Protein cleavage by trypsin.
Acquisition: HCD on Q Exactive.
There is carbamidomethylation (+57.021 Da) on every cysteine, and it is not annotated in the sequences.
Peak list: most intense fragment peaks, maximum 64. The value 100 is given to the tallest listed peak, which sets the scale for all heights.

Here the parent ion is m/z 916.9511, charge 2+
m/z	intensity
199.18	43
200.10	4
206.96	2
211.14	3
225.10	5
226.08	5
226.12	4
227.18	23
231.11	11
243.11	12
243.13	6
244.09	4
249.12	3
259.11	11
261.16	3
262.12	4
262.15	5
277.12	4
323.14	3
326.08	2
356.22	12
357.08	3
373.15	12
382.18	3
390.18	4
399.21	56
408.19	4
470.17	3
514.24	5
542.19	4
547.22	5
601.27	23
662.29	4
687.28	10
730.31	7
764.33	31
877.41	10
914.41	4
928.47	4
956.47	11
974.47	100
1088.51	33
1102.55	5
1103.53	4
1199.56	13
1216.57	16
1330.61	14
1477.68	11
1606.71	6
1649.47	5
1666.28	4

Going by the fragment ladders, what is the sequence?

The precursor is at m/z 916.9511, its charge is 2+, and its neutral mass is 1831.888 Da.

y series | from C-terminus | start H2O + H+ (19.018):
y2 262.15: +243.13 = a gap that could be D + K, or R + S
y3 399.21: +137.06 = H
y4 514.24: +115.03 = D
y5 601.27: +87.03 = S
y6 764.33: +163.06 = Y
y7 877.41: +113.08 = L/I
y8 974.47: +97.06 = P
y9 1088.51: +114.04 = N
y10 1216.57: +128.06 = Q
y11 1330.61: +114.04 = N
y12 1477.68: +147.07 = F
y13 1606.71: +129.03 = E
Delta (MH+ - last y): 226.18 = possibly L/I + L/I

b ladder, starting at 1.007 for a proton, read from the N-terminus:
b2 227.18: +226.17 = possibly L/I + L/I
b3 356.22: +129.04 = E
b 956.47: +600.25 = an unassigned stretch

Reading, N- to C-terminus: (226.17 Da)EFNQNPLYSDH(243.13 Da) (unresolved stretches are given as masses). Mass does not tell L from I, so L stands for either.

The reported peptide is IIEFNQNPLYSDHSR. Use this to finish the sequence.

II weighs 226.168, for the gap of 226.17.
SR weighs 243.133, for the gap of 243.13.
Whole peptide: calculated 1831.885 Da, measured 1831.888.

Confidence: confident, 99%
Assigned peaks: y8 974.47, y3 399.21, a2 199.18, y9 1088.51, y6 764.33, y5 601.27, b2 227.18, y10 1216.57, y11 1330.61, y10-NH3 1199.56, b3 356.22, int NQ 243.11, y12 1477.68, int EF-H2O 259.11, b8 956.47, y7 877.41, int IE 243.13, y13 1606.71, int HS 225.10, y4 514.24, y2 262.15, int FNQ 390.18, int FN 262.12, int EF 277.12, y3-NH3 382.18, int EF-CO 249.12, int PL 211.14